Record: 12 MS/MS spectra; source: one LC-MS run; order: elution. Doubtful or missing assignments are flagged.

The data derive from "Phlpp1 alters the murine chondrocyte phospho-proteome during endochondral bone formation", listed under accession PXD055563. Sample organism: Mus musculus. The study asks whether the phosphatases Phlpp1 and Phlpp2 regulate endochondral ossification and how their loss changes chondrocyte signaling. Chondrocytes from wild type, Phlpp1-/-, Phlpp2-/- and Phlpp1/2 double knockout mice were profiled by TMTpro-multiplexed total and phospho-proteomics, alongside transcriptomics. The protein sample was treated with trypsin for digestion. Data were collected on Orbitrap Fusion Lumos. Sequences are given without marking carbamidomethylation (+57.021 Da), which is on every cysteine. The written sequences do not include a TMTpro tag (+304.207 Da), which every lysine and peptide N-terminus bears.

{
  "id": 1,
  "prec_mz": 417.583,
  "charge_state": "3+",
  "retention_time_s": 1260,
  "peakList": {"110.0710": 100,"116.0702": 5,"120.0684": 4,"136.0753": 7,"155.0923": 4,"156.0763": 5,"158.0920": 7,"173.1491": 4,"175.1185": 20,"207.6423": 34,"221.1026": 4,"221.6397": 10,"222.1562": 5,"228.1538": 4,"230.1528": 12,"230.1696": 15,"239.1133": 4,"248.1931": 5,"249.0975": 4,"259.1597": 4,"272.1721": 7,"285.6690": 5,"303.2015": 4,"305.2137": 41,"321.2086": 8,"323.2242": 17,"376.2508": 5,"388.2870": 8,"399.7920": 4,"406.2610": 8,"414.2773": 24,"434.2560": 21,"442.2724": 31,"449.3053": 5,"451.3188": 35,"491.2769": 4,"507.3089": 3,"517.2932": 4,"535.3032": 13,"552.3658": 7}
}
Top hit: none found

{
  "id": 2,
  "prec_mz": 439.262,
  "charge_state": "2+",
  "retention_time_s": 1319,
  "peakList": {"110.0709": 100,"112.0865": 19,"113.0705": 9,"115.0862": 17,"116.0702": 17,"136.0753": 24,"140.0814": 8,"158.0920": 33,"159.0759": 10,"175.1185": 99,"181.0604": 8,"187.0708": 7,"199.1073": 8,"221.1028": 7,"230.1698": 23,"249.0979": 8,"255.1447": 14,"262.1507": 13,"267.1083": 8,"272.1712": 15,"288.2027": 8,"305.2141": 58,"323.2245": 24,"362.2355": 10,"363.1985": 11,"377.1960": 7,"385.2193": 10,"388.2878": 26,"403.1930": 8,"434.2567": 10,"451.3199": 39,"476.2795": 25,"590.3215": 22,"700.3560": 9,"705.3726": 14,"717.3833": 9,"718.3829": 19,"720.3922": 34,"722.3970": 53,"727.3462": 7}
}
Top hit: unassigned

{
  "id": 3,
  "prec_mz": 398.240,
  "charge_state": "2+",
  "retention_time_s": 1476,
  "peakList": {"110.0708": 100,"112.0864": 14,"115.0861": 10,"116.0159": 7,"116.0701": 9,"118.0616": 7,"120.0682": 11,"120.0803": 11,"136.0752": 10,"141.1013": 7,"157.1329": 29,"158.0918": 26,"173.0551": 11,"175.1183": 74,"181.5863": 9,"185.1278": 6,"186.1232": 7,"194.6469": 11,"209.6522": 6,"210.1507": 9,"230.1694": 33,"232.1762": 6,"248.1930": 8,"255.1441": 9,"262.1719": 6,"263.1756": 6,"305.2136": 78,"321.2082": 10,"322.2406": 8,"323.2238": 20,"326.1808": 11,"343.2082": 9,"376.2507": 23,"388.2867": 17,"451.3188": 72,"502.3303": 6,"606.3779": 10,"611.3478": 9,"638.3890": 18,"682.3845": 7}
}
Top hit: unidentified

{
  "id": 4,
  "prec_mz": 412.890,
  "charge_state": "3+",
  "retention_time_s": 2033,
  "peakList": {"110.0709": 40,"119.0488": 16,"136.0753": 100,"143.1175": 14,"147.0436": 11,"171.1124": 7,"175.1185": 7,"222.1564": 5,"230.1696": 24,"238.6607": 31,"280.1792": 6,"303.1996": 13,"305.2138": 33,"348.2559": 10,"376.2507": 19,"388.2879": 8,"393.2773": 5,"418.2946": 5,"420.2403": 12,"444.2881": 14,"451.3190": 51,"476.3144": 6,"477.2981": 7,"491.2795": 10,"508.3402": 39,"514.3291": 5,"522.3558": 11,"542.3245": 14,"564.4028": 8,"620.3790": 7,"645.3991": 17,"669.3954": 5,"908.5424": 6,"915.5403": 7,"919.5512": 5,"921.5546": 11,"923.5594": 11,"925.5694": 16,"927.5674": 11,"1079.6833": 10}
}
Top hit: unassigned

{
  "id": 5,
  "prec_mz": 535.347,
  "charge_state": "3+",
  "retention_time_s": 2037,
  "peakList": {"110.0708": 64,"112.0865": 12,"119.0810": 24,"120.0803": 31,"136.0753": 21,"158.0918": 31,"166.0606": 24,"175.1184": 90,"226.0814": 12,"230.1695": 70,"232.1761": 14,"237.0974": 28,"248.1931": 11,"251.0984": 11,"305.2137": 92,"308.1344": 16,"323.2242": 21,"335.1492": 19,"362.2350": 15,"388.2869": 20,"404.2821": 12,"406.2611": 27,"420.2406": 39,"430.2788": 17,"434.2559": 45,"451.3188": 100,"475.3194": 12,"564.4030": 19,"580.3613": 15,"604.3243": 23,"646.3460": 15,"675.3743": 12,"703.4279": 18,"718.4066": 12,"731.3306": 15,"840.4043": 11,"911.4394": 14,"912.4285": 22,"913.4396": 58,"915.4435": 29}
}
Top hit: unidentified

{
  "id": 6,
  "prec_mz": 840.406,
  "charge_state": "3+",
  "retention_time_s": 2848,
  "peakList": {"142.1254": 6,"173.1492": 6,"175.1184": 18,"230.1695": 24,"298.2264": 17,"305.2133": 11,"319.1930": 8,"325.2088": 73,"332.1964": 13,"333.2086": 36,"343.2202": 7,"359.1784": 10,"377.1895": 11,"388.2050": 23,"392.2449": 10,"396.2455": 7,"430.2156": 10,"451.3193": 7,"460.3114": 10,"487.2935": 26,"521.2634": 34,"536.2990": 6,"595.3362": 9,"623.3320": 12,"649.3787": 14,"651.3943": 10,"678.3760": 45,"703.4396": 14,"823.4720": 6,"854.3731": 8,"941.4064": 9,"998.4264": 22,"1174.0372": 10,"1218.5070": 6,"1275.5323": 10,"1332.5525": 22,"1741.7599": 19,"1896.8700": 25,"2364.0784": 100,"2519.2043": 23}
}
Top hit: unknown

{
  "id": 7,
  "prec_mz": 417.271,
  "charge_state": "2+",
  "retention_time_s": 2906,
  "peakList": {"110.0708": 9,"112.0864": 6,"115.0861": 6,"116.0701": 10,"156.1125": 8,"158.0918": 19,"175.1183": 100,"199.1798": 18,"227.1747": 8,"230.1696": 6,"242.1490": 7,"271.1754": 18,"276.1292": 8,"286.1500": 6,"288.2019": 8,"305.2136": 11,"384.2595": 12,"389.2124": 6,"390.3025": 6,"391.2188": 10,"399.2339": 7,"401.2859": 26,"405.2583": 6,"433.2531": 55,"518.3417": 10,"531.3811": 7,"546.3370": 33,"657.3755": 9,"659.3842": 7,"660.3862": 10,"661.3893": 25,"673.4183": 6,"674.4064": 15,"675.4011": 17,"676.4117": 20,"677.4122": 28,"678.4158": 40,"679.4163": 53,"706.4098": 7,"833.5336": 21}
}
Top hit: none found

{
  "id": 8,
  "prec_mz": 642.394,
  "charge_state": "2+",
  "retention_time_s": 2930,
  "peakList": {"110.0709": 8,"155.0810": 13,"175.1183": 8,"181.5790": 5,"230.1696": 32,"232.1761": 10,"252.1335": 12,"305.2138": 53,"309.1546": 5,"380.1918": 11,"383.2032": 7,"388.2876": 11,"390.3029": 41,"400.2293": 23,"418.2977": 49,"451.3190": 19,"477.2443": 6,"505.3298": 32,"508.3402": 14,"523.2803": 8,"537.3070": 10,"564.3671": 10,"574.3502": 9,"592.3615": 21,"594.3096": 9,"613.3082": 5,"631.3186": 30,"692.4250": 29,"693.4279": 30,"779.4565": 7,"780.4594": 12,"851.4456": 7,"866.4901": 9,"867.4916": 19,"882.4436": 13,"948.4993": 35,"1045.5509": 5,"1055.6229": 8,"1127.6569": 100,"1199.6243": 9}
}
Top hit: ISSPSGK
ID confidence: leaning
Labelled peaks:
  305.2138 intact tag
  390.3029 a1
  418.2977 b1
  451.3190 y1
  505.3298 b2
  508.3402 y2
  564.3671 a3
  574.3502 b3-18
  592.3615 b3
  692.4250 y4
  779.4565 y5
  866.4901 y6

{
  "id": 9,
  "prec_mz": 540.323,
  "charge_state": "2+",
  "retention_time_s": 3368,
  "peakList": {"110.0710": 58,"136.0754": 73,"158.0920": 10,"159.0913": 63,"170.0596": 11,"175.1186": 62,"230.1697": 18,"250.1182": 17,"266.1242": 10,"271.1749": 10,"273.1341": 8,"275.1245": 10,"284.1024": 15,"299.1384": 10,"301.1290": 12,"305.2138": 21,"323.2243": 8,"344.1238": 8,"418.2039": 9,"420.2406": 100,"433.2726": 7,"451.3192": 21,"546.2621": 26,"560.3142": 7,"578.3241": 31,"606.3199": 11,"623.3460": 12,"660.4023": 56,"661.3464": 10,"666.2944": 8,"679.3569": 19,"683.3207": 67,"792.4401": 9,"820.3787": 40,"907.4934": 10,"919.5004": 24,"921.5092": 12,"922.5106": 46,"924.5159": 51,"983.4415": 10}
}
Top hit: DASTLIR
ID confidence: leaning
Labelled peaks:
  158.0920 y1-17
  175.1186 y1
  271.1749 y2-17
  305.2138 intact tag
  420.2406 b1
  660.4023 y6
  661.3464 b4-18
  679.3569 b4
  792.4401 b5

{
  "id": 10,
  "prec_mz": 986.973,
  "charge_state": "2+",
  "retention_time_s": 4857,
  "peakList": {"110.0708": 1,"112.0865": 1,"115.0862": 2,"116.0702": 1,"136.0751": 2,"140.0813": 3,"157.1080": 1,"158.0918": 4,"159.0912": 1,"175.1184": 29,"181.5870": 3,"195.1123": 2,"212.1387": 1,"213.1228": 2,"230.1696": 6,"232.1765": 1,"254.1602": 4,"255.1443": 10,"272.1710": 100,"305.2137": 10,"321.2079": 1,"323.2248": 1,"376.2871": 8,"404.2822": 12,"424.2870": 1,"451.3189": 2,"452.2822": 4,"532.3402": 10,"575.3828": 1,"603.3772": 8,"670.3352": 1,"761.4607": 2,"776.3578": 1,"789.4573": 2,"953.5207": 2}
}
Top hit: VQAWYMDESTADPR
ID confidence: fairly confident
Explained intensity: 86%; Bond coverage: 6 of 13; Protein's organism: Mus musculus; Residues the ladder does not order: Y5-D12
Labelled peaks:
  112.0865 immonium R-17
  136.0751 immonium Y
  157.1080 y1-18
  158.0918 y1-17
  159.0912 immonium W
  175.1184 y1
  254.1602 y2-18
  255.1443 y2-17
  272.1710 y2
  305.2137 intact tag
  376.2871 a1
  404.2822 b1
  532.3402 b2
  575.3828 a3
  603.3772 b3
  761.4607 a4
  789.4573 b4

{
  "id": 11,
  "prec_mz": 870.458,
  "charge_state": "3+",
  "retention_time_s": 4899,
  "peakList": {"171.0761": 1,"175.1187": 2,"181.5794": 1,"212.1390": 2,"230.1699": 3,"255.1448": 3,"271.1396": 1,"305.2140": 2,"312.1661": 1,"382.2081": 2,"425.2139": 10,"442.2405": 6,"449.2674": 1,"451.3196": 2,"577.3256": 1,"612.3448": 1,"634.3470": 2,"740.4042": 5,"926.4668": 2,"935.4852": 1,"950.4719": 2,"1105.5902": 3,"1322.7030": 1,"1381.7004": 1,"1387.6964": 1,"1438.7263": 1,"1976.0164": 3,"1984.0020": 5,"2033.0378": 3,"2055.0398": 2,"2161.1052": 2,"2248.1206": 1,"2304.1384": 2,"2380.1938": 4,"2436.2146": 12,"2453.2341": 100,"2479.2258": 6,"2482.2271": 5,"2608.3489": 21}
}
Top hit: no peptide assigned

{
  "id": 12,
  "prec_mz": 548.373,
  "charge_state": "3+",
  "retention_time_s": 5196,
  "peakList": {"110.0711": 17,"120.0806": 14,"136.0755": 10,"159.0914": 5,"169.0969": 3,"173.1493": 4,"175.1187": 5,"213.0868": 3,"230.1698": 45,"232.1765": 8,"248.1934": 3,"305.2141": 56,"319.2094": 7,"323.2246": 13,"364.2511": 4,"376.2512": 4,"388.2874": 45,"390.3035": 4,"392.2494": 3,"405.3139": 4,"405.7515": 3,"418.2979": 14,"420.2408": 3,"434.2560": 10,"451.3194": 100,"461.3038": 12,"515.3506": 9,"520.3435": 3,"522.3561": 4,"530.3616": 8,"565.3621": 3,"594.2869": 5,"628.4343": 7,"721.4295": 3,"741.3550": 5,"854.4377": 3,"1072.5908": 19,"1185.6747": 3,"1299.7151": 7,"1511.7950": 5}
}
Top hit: no confident match